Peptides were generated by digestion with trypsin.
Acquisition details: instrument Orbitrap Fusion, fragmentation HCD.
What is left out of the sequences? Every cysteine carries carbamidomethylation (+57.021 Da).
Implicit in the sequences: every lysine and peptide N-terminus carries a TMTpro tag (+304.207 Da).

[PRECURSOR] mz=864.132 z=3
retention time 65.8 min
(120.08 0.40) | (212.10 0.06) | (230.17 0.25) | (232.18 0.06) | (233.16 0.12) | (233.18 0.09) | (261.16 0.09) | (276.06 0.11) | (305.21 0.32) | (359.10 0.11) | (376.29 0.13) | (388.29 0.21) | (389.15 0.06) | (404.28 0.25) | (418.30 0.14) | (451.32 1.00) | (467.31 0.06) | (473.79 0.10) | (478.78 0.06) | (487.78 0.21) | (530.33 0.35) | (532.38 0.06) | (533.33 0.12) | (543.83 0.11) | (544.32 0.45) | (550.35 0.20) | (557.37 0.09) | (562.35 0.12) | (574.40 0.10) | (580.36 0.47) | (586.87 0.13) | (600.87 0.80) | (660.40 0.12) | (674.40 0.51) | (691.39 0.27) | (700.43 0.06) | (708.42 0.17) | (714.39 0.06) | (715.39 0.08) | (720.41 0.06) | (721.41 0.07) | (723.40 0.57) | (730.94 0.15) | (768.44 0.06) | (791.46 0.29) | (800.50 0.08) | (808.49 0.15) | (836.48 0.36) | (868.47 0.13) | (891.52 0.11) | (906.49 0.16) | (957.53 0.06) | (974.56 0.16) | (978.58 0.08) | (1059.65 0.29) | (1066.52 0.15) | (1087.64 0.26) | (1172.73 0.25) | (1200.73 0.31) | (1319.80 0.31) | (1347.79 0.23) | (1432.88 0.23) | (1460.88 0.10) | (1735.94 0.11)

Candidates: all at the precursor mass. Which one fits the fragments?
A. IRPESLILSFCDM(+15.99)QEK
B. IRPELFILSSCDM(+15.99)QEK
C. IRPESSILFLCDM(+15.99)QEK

IRPESSILFLCDM(+15.99)QEK, labeled C. Totals of matched b and y ions: 10 for A, 10 for B and 18 for C.

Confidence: very high, 99%
Assigned peaks: [(451.32, "y1"), (580.36, "y2"), (708.42, "y3"), (418.30, "b1"), (574.40, "b2"), (800.50, "b4"), (974.56, "b6"), (487.78, "b6(2+)"), (1087.64, "b7"), (544.32, "b7(2+)"), (1200.73, "b8"), (600.87, "b8(2+)"), (1347.79, "b9"), (674.40, "b9(2+)"), (1460.88, "b10"), (730.94, "b10(2+)"), (1735.94, "b12"), (868.47, "b12(2+)"), (562.35, "y2-18"), (691.39, "y3-17"), (791.46, "y4-64"), (906.49, "y5-64"), (1066.52, "y6-64"), (557.37, "b2-17"), (957.53, "b6-17"), (478.78, "b6-18(2+)"), (1059.65, "a7"), (1172.73, "a8"), (1319.80, "a9"), (1432.88, "a10"), (233.16, "internal-LF-28"), (261.16, "internal-LF"), (276.06, "internal-CD"), (389.15, "internal-LCD"), (120.08, "imm. F"), (305.21, "cleaved tag")]